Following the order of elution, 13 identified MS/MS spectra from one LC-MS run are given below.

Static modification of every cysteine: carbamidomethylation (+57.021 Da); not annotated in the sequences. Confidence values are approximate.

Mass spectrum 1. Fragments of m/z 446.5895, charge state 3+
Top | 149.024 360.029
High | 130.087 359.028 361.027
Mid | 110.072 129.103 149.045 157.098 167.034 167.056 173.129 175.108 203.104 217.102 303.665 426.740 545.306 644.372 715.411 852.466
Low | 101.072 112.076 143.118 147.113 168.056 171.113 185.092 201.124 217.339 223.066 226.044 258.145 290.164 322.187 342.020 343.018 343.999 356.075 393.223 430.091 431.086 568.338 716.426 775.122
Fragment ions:
- y1 +K, 147.113
- y5, 545.306
- y6 +V, 644.372
- y7 +A, 715.411
- y8 +H, 852.466
- y8 2+, 426.740
- y11 2+ +VAL, 568.338
- b2 +TT, 203.104
- y1-H2O, 129.103
- y1-NH3, 130.087
- y2-NH3, 258.145
- b2-H2O, 185.092
- a2, 175.108
- ALH internal, 322.187
- ALHA internal, 393.223
- Q immonium, 101.072
- H immonium, 110.072
Call: TTVALHAVAQAQK 99%

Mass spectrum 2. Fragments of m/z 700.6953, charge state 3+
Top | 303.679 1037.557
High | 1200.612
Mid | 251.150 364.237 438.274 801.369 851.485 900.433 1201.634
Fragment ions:
- y3 +YKK, 438.274
- y8, 851.485
- y10 +GE, 1037.557
- y11 +Y, 1200.612
- b8, 801.369
- b9 +V, 900.433
Call: NKSEDGLGVYGEGSGVIYKK 90%

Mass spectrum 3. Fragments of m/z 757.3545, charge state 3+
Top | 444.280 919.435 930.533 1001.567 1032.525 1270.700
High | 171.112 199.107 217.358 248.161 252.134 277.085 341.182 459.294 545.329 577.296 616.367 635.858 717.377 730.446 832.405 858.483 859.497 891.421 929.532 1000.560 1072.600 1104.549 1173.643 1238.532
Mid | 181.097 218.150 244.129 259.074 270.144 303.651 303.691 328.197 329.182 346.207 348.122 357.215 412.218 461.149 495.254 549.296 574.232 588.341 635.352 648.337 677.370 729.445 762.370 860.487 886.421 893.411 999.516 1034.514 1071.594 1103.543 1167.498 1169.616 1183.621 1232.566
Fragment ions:
- y2 +AK, 218.150
- y3 +Q, 346.207
- y4 +L, 459.294
- y5 +E, 588.341
- y6 +E, 717.377
- y7 +D, 832.405
- y8 +S, 919.435
- y9 +L, 1032.525
- y10 +A, 1103.543
- b3 +KVE, 357.215
- b5 +GY, 577.296
- b6 +A, 648.337
- b7 +N, 762.370
- b8 +E, 891.421
- b10 +M(+15.99)E, 1167.498
- b11 +A, 1238.532
- y3-H2O, 328.197
- y3-NH3, 329.182
- b4-NH3 2+, 199.107
- M(+15.99)EA internal, 348.122
- SDEE internal, 461.149
Call: KVEGYANEM(+15.99)EALSDEELQAK 99%
Apparently also in the isolation window: AATPTAAAELATPVTK (2+, m/z 756.92): b3 244.129, y2 248.161, b4 341.182, y4 444.280, y5 545.329, y6 616.367, y9 929.532, y10 1000.560

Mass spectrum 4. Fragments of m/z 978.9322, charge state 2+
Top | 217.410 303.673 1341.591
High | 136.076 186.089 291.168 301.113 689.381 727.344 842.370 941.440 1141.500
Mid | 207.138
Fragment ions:
- y6, 727.344
- y7 +D, 842.370
- y8 +V, 941.440
- y10 +EA, 1141.500
- y12 +AE, 1341.591
- b2 +AN, 186.089
- b3 +D, 301.113
- Y immonium, 136.076
Call: ANDSEVAEEAVDYNAMTK 90%

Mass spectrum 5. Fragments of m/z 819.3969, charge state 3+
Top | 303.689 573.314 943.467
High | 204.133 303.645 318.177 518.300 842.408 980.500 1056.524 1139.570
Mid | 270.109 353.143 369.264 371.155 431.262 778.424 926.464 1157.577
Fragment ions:
- y2 +GK, 204.133
- y3 +N, 318.177
- y4 +I, 431.262
- y5 +S, 518.300
- y7 +M(+15.99)L, 778.424
- b3 +RVI, 369.264
- b5 +GM(+15.99), 573.314
- b8 +PGD, 842.408
- b9 +T, 943.467
- b11 +IT, 1157.577
- b11-H2O, 1139.570
- PGD internal, 270.109
- PGDT internal, 371.155
Call: RVIGM(+15.99)PGDTITYENDM(+15.99)LSINGK 90%

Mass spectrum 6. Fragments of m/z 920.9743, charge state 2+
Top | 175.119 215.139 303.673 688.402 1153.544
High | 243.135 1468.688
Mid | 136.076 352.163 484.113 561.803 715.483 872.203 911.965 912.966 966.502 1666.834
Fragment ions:
- y1 +R, 175.119
- y6, 688.402
- y8 +YD, 966.502
- y9 2+ +R, 561.803
- b2 +EI, 243.135
- b9, 1153.544
- b14, 1666.834
- y12-NH3, 1468.688
- a2, 215.139
- precursor-H2O 2+, 911.965
- Y immonium, 136.076
Call: EIIYAERYDVITAER 90%

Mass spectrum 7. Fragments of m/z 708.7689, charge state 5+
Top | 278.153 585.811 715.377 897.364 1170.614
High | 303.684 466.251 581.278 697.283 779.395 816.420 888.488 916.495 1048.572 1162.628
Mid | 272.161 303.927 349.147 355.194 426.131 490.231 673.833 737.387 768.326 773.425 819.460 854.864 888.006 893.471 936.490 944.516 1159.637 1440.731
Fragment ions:
- y2 +MK, 278.153
- y4 +PD, 490.231
- y6 +PK, 715.377
- y7 +T, 816.420
- y8 +K, 944.516
- y10 +PE, 1170.614
- y10 2+, 585.811
- y15 2+, 819.460
- y16 2+ +H, 888.006
- b3 +TAV, 272.161
- b6 +YDM(+15.99), 697.283
- b7 +A, 768.326
- b8 +E, 897.364
- PEK internal, 355.194
- YDM(+15.99) internal, 426.131
Call: TAVYDM(+15.99)AEVNLSEVNIHVVGIVPEKTPKPDMK 90%

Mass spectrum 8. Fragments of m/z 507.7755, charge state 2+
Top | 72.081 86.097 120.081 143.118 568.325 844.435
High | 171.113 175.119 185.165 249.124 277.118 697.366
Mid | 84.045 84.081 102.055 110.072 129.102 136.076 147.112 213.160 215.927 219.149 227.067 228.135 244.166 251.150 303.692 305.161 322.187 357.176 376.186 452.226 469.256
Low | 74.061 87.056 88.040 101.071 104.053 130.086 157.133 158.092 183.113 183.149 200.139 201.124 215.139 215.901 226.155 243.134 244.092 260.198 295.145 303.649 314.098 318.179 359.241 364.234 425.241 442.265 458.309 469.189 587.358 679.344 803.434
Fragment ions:
- y1 +R, 175.119
- y2 +F, 322.187
- y3 +F, 469.256
- y4 +V, 568.325
- y5 +E, 697.366
- y6 +F, 844.435
- b2 +AV, 171.113
- b3 +F, 318.179
- y1-NH3, 158.092
- y2-NH3, 305.161
- y3-NH3, 452.226
- a2, 143.118
- FE-CO internal, 249.124
- FE internal, 277.118
- FF internal, 295.145
- VFE internal, 376.186
- V immonium, 72.081
- E-H2O immonium, 84.045
- E immonium, 102.055
- F immonium, 120.081
Call: AVFEVFFR 99%

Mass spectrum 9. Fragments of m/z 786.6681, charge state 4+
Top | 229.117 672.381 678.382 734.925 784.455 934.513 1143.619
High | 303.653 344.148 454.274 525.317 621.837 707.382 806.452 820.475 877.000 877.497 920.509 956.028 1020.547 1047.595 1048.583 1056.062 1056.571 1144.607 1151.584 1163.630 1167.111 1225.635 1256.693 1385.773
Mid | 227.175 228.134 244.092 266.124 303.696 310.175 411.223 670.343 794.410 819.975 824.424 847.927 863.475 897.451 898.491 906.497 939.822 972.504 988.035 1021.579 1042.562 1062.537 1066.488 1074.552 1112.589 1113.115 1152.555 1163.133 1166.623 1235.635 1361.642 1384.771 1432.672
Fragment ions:
- y4, 454.274
- y5 +A, 525.317
- y6 +F, 672.381
- y9 +EQL, 1042.562
- y10 +T, 1143.619
- y11 +I, 1256.693
- y12 +K, 1384.771
- y16 2+, 906.497
- y17 2+ +Y, 988.035
- y21 2+, 1166.623
- y26 3+, 972.504
- b2 +EV, 229.117
- b24 3+, 897.451
- b3-H2O, 310.175
- b4-H2O, 411.223
- b7-H2O, 794.410
- b11-H2O, 1151.584
- b11-NH3, 1152.555
- AGH internal, 266.124
Call: EVVTFVHGQTAYQEAVKITEQLFAGHIK 90%

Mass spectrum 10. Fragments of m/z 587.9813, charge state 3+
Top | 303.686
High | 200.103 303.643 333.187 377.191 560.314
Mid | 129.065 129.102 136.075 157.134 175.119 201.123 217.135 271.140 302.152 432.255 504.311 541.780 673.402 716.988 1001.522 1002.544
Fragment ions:
- y1 +R, 175.119
- y3 +GT, 333.187
- y4 +V, 432.255
- y5 +Q, 560.314
- y6 +I, 673.402
- b2 +GA, 129.065
- b3 +A, 200.103
- b4 +A, 271.140
- MLG internal, 302.152
Call: GAAAVFMLGAEAIQVGTR 99%

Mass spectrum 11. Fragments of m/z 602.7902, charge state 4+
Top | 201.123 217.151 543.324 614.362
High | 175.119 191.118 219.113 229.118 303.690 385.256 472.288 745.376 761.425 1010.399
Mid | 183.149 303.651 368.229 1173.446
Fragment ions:
- y1 +R, 175.119
- y3 +PI, 385.256
- y4 +S, 472.288
- y5 +A, 543.324
- y6 +A, 614.362
- y7 +F, 761.425
- b2 +DL, 229.118
- y3-NH3, 368.229
- a2, 201.123
- FA-CO internal, 191.118
- FA internal, 219.113
Call: DLVFGNEHFYDYFFAASPIR 90%

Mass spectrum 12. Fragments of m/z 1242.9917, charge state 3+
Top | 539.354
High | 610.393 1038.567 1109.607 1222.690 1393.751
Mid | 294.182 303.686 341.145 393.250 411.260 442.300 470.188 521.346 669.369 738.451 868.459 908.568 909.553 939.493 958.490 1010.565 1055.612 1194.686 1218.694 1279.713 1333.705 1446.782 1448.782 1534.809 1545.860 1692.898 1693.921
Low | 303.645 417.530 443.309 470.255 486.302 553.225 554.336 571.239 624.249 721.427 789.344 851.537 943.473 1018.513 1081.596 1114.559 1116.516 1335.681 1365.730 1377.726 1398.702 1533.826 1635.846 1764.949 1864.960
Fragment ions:
- y4, 442.300
- y5 +P, 539.354
- y6 +A, 610.393
- y7 +Q, 738.451
- y8 +I, 851.537
- y9 +G, 908.568
- y10 +F, 1055.612
- y11 +Y, 1218.694
- y12 +D, 1333.705
- y13 +L, 1446.782
- y14 +V, 1545.860
- b5, 554.336
- b6 +D, 669.369
- b8 +AQ, 868.459
- b9 +A, 939.493
- b9 2+, 470.255
- b10 +V, 1038.567
- b11 +A, 1109.607
- b12 +L, 1222.690
- b13 +G, 1279.713
- b14 +N, 1393.751
- y7-NH3, 721.427
- a12, 1194.686
- PPV internal, 294.182
- PNE internal, 341.145
- PPVV internal, 393.250
- PNEE internal, 470.188
- PNEET internal, 571.239
Call: RQLGVDAQAVALGNPNEETAFVLDYFGIQAPPVVK 99%

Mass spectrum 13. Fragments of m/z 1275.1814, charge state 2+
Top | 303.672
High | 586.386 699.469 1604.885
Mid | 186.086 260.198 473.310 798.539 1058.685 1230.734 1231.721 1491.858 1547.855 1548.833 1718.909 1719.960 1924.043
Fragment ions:
- y2 +LK, 260.198
- y4 +NV, 473.310
- y5 +I, 586.386
- y6 +I, 699.469
- y7 +V, 798.539
- y9 +LF, 1058.685
- y11 +GD, 1230.734
- y14 +GPY, 1547.855
- y15 +G, 1604.885
- y16 +N, 1718.909
- GQ internal, 186.086
Call: LAGQGEAGFNGGPYGDLFVIINVLK 90%

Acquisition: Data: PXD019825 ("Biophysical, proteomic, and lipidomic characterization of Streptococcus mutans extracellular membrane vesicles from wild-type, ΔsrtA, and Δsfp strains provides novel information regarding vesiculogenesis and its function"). The biological source of the sample is Streptococcus mutans serotype C. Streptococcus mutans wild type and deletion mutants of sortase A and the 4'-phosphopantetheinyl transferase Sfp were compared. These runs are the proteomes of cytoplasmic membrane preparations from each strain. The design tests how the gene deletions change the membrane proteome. Sample details: material: cytoplasmic membrane; medium: Terleckyj defined medium; genotype: wild type. The peptides result from digestion with trypsin. The experiment used Q Exactive HF as its mass spectrometer.